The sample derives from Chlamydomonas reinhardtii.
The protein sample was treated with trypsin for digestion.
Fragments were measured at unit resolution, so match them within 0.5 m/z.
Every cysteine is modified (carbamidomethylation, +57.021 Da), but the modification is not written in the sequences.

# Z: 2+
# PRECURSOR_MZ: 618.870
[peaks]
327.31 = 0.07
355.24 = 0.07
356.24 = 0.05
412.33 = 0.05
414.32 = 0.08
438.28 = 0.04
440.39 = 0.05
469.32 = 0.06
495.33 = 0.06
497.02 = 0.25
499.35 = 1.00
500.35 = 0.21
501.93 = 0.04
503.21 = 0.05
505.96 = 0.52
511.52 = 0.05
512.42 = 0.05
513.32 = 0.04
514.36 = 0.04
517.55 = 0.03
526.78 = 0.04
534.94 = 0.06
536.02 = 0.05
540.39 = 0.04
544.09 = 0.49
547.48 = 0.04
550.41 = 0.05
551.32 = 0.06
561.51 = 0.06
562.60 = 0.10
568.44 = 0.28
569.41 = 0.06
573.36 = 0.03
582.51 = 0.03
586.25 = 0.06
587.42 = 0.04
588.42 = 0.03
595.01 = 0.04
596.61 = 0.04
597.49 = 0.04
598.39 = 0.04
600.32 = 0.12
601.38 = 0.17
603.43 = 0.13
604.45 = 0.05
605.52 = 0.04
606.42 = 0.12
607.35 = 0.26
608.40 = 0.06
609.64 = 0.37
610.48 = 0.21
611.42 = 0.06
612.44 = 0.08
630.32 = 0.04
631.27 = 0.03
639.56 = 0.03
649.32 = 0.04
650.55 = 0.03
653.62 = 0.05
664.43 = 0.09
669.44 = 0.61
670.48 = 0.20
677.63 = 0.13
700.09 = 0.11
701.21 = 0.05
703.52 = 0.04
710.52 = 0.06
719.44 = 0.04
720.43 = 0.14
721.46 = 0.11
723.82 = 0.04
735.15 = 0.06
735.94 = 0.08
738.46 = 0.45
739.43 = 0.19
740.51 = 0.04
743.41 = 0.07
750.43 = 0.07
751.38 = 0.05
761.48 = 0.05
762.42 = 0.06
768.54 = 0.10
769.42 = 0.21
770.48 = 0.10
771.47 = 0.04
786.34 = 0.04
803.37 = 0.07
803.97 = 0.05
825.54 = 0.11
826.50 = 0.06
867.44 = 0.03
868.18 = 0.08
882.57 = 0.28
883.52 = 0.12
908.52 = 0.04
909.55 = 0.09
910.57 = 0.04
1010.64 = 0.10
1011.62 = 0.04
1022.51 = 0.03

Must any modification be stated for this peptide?
None.

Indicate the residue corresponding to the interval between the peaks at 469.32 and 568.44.
The match is valine (V): gap 99.12, residue mass 99.07.

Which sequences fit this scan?
ILQGGVGIPNLR
Certainty: almost certain

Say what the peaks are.
y4 at 499.35 | y5 at 612.44 | y6 at 669.44 | y7 at 768.54 | y8 at 825.54 | y9 at 882.57 | y10 at 1010.64 | y10++ at 505.96 | y11++ at 562.60 | b3 at 355.24 | b4 at 412.33 | b5 at 469.32 | b6 at 568.44 | b8 at 738.46 | b6-H2O at 550.41 | b6-NH3 at 551.32 | b7-H2O at 607.35 | b8-H2O at 720.43 | a3 at 327.31 | precursor-H2O++ at 609.64 | y4 isotope at 500.35 | b6 isotope at 569.41 | y6 isotope at 670.48 | b8 isotope at 739.43 | y8 isotope at 826.50 | y9 isotope at 883.52 | y10 isotope at 1011.62

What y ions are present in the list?
y4, y5, y6, y7, y8, y9, y10 and y11.